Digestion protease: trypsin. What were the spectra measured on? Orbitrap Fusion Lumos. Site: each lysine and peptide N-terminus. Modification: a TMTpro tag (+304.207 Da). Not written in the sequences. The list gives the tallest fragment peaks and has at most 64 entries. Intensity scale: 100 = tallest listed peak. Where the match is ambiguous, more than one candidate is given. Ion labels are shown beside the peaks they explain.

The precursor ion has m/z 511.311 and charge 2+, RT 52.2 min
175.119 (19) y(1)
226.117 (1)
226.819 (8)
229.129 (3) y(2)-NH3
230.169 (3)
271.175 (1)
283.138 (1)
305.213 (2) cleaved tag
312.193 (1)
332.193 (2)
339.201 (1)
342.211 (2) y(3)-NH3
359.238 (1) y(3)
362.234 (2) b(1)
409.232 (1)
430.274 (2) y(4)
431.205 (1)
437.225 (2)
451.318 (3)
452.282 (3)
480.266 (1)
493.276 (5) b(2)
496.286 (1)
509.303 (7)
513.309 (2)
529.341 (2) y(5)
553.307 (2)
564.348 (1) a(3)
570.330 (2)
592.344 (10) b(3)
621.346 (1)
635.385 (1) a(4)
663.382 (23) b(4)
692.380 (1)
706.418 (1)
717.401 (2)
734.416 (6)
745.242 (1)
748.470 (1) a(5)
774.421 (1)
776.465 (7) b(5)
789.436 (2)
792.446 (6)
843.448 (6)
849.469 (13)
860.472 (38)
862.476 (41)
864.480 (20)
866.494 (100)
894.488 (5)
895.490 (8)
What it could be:
1. GMVALAR, 0.99
Modified residues: only the fixed ones; Formula: C38[13C]7H81N11[15N]2O11S; Monoisotopic mass: 1020.6075 Da; Observed mass: 1020.607 Da; Order not fixed by the main ion series: none